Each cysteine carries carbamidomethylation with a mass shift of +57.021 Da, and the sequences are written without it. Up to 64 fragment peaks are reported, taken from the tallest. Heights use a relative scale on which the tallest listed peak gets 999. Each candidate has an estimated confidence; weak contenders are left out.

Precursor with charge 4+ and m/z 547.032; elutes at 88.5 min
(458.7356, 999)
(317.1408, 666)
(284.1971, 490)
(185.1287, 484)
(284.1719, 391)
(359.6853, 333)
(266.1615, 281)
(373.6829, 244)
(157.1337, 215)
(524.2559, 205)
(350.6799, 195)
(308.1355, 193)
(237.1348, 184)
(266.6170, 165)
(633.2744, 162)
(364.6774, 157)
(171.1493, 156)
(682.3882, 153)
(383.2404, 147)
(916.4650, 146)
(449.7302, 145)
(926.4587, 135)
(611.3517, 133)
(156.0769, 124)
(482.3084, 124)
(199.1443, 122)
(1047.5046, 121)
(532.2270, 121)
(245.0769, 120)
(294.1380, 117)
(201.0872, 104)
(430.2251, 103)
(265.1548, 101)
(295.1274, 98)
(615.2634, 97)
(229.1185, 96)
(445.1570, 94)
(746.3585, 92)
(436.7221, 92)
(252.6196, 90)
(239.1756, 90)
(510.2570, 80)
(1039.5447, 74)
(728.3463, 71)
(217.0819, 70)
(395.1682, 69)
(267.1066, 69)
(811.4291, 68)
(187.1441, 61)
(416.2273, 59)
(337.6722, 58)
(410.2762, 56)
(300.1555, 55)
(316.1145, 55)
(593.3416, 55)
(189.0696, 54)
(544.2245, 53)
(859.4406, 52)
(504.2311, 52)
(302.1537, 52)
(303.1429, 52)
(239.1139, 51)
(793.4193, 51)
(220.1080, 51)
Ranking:
#1 HEAGHTIIGMVLDEAEVVHK, 0.99
PTMs: none; Monoisotopic mass: 2184.0997 Da; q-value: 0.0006; Observed mass: 2184.099 Da
Ions assigned:
* 458.7356 = b9++
* 317.1408 = b6++
* 284.1971 = internal IIG
* 284.1719 = y2
* 266.1615 = y2-H2O
* 373.6829 = b7++
* 524.2559 = b10++
* 308.1355 = b6-H2O++
* 237.1348 = internal VH
* 266.6170 = b5++
* 633.2744 = b6
* 364.6774 = b7-H2O++
* 171.1493 = internal VV-CO
* 682.3882 = y6
* 383.2404 = y3
* 916.4650 = b9
* 449.7302 = b9-H2O++
* 926.4587 = y8
* 611.3517 = y5
* 482.3084 = y4
* 199.1443 = internal VV
* 1047.5046 = b10
* 532.2270 = b5
* 245.0769 = internal DE
* 201.0872 = internal EA
* 430.2251 = b8++
* 615.2634 = b6-H2O
* 229.1185 = internal LD
* 445.1570 = internal DEAE
* 746.3585 = b7
* 1039.5447 = y9
* 728.3463 = b7-H2O
* 217.0819 = internal DE-CO
* 395.1682 = b4
* 267.1066 = b2
* 811.4291 = y7
* 300.1555 = internal AEV
* 316.1145 = internal DEA
* 593.3416 = y5-H2O
* 189.0696 = internal GM
* 859.4406 = b8
* 504.2311 = a5
* 302.1537 = internal IGM
* 239.1139 = a2
* 793.4193 = y7-H2O

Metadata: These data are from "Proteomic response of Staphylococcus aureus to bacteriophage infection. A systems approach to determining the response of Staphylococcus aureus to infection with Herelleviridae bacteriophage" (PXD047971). Organism(s): Staphylococcus aureus. enzyme=trypsin. Measurements were performed with Q Exactive HF as the instrument.